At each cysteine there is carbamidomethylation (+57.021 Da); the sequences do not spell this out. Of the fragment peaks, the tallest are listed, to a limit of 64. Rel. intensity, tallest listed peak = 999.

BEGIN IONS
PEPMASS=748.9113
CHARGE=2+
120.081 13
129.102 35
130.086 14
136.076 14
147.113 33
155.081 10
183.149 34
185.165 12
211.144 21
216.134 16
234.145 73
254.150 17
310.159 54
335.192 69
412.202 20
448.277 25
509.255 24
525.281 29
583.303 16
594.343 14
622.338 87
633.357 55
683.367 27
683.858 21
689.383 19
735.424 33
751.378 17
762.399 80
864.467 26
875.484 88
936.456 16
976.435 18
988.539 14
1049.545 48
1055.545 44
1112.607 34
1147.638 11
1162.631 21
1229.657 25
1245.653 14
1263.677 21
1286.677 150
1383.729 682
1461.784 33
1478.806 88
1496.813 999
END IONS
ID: LPGK(bio)IEGQLTSK
Certainty: fairly high, 85%
PTMs: biotinylation on K4
Molecular formula: C66H113N17O20S
Theoretical neutral mass: 1495.8068 Da
Precursor mass error: +0.8 ppm
Intensity explained: 87%
Backbone bonds with an ion: 10 of 11
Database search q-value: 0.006
Stretches of unproven order: G7-Q8
Fragment matches:
- 1496.813: prec
- 1383.729: y_11
- 1286.677: y_10
- 875.484: y_8
- 622.338: b_4
- 762.399: y_7
- 234.145: y_2
- 335.192: y_3
- 633.357: y_6
- 1049.545: b_8
- 129.102: y_1-18
- 183.149: a_2
- 147.113: y_1
- 735.424: b_5
- 525.281: b_8^2
- 683.367: y_11-18^2
- 864.467: b_6
- 448.277: y_4
- 1229.657: y_9
- 509.255: internal PGK(bio)
- 1162.631: b_9
- 1263.677: b_10
- 683.858: y_11-17^2
- 211.144: b_2
- 412.202: internal GK(bio)
- 751.378: internal PGK(bio)IE
- 216.134: y_2-18
- 594.343: a_4
- 130.086: y_1-17
- 155.081: internal PG

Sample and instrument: This sample is of Arabidopsis thaliana origin. Sample details: strain: Col-0; material: root; treatment: biotin 150 µM, 1 h; extract: streptavidin pull-down of biotinylated proteins. Proteins were digested with trypsin. Instrument used: Q Exactive HF. Processing: isotope clusters collapsed and converted to charge 1; other peaks left as measured.